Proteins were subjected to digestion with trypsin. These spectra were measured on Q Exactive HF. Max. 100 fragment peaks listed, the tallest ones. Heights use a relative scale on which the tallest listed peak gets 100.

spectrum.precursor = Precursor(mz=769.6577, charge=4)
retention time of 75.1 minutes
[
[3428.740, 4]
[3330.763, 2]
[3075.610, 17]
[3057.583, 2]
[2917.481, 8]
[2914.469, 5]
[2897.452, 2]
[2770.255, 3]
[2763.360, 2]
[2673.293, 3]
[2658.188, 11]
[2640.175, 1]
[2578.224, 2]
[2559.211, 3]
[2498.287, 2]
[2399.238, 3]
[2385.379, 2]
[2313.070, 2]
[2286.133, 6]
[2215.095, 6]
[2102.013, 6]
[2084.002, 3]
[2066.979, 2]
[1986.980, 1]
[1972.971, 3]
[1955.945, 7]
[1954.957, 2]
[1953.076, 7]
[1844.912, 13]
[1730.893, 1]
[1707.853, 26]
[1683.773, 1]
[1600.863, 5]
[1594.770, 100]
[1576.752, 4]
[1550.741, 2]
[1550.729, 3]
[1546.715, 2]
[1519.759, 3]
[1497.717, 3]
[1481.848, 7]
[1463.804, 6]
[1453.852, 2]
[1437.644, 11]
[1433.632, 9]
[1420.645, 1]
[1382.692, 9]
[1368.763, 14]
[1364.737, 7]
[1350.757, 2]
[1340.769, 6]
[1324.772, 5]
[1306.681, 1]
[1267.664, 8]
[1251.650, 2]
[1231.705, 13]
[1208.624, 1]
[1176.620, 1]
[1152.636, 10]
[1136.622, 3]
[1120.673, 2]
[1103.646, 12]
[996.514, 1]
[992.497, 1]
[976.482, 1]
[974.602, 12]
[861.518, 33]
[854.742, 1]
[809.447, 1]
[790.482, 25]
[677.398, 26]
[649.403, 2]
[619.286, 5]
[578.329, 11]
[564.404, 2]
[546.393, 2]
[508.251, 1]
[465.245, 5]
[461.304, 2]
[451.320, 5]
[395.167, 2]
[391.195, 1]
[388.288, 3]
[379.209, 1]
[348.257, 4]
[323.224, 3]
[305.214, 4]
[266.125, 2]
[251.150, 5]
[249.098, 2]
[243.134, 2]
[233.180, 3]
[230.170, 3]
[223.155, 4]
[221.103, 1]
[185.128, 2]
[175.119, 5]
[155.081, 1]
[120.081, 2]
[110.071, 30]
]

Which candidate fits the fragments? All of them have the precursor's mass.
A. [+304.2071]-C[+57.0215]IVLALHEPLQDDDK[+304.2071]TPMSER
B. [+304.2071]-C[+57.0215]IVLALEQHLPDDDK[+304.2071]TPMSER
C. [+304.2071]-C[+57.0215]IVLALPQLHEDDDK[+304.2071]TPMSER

Selected: B, [+304.2071]-C[+57.0215]IVLALEQHLPDDDK[+304.2071]TPMSER. Matched b and y ions stand at 18 for A, 26 for B and 18 for C.

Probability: 0.99
Assigned peaks: 175.119 is y1; 391.195 is y3; 619.286 is y5; 1152.636 is y7; 1267.664 is y8; 1382.692 is y9; 1497.717 is y10; 1594.770 is y11; 1707.853 is y12; 1844.912 is y13; 1972.971 is y14; 2102.013 is y15; 2215.095 is y16; 2286.133 is y17; 2399.238 is y18; 2498.287 is y19; 465.245 is b1; 578.329 is b2; 677.398 is b3; 790.482 is b4; 861.518 is b5; 974.602 is b6; 1103.646 is b7; 1231.705 is b8; 1368.763 is b9; 1481.848 is b10; 1576.752 is y11-H2O; 1954.957 is y14-H2O; 1955.945 is y14-NH3; 2084.002 is y15-H2O; 1350.757 is b9-H2O; 649.403 is a3; 1340.769 is a9; 1453.852 is a10; 3075.610 is parent; 185.128 is LA internal; 223.155 is HL-CO internal; 243.134 is LE internal; 251.150 is HL internal; 266.125 is QH internal; 379.209 is QHL internal; 395.167 is EQH internal; 508.251 is LEQH internal; 110.071 is Imm-H; 305.214 is intact tag